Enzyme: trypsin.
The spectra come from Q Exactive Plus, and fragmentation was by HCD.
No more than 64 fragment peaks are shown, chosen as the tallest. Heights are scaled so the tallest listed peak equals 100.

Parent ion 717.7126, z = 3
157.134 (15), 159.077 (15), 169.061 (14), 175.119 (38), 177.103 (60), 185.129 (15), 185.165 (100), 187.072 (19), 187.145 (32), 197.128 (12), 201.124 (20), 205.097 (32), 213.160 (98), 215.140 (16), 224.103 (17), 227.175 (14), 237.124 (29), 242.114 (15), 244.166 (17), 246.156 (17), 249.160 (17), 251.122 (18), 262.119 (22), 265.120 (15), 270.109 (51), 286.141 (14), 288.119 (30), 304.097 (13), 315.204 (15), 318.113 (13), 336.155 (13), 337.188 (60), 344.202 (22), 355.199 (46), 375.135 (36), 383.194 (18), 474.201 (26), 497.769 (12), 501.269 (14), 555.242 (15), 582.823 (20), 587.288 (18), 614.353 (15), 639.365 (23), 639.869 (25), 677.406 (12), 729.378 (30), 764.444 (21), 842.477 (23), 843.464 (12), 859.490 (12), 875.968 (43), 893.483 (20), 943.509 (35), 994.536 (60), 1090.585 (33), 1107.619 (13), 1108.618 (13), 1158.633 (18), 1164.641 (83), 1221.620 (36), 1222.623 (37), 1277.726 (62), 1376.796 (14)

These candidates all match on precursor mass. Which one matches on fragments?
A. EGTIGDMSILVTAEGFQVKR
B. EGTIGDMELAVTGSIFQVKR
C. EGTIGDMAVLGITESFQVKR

Option C. Matched ions (b and y): 5 for A, 5 for B and 15 for C.

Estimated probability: 0.99
Fragment annotation: {"a2": 159.077, "b2-H2O": 169.061, "y1": 175.119, "b2": 187.072, "b3-H2O": 270.109, "internal IGD": 286.141, "b3": 288.119, "internal GDM": 304.097, "internal DMA": 318.113, "internal GDMA": 375.135, "b4-H2O": 383.194, "y8++": 497.769, "b6-H2O": 555.242, "y10++": 582.823, "y11++": 639.365, "y11++ isotope": 639.869, "y5": 677.406, "y6": 764.444, "y16++": 875.968, "y7": 893.483, "y8": 994.536, "y9-NH3": 1090.585, "y9": 1107.619, "y9 isotope": 1108.618, "y10": 1164.641, "y11": 1277.726, "y12": 1376.796}